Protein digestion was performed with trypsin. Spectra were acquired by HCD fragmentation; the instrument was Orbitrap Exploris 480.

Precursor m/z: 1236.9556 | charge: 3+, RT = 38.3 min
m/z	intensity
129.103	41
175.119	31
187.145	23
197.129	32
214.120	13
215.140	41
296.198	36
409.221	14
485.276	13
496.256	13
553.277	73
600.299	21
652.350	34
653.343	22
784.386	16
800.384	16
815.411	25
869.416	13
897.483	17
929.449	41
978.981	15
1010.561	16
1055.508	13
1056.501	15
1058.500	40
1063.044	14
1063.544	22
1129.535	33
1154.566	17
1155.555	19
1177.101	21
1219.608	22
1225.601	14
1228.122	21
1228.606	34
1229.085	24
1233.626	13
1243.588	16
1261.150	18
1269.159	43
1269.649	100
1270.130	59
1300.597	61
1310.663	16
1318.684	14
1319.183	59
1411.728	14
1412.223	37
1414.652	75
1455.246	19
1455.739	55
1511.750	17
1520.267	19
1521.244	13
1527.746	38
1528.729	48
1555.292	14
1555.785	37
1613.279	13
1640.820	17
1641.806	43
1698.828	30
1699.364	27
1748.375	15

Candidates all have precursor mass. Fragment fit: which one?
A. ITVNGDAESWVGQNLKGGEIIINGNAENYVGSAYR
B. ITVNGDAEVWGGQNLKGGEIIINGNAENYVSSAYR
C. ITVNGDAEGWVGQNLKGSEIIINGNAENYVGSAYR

Selected: A, ITVNGDAESWVGQNLKGGEIIINGNAENYVGSAYR. A count of matched b and y ions gives 25 for A, 9 for B and 21 for C.

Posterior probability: 0.99
Matched peaks: 175.119: y1, 187.145: a2, 197.129: b2-H2O, 214.120: internal-VN, 215.140: b2, 296.198: b3-H2O, 409.221: y3, 485.276: b5, 496.256: y4, 553.277: y5, 600.299: b6, 652.350: y6, 653.343: b7-H2O, 800.384: b8, 815.411: y7, 869.416: b9-H2O, 929.449: y8, 1055.508: b10-H2O, 1058.500: y9, 1063.044: y20++, 1063.544: y20++ iso1, 1129.535: y10, 1154.566: b11-H2O, 1155.555: b11-NH3, 1233.626: b24++, 1243.588: y11, 1269.159: y24++, 1300.597: y12, 1318.684: y25++, 1411.728: y26++, 1412.223: y26++ iso1, 1414.652: y13, 1455.246: y27++, 1455.739: y27++ iso1, 1520.267: b29-H2O++, 1527.746: y14, 1555.292: y29++, 1555.785: y29++ iso1, 1640.820: y15, 1641.806: b32-H2O++